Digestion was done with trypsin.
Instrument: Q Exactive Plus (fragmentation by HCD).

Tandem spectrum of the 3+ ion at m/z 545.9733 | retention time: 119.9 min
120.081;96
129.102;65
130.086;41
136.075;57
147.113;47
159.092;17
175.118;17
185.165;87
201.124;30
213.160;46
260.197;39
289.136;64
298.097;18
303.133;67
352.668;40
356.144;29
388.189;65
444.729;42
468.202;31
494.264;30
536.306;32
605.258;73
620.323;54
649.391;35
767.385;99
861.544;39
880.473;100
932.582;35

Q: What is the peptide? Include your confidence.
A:
1) C[Carbamidomethyl]HAVHVALVLFELK	very strong, 99%

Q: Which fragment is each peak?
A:
* 120.081 = immonium F
* 129.102 = y1-H2O
* 130.086 = y1-NH3
* 147.113 = y1
* 185.165 = int. LV-CO
* 213.160 = int. LV
* 260.197 = y2
* 298.097 = b2
* 303.133 = b5²⁺
* 352.668 = b6²⁺
* 388.189 = b7²⁺
* 444.729 = b8²⁺
* 468.202 = b4
* 494.264 = b9²⁺
* 536.306 = y4
* 605.258 = b5
* 649.391 = y5
* 861.544 = y7
* 932.582 = y8

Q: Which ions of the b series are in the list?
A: b2, b4, b5, b6, b7, b8 and b9.

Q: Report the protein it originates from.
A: Nuclear pore complex protein Nup93 (NUP93, Q8N1F7), residues 487 to 500.

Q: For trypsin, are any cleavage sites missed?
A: No site was missed.

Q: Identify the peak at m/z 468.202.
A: The ion observed at m/z 468.202 is b4. It represents the first 4 residues (CHAV), charge 1+.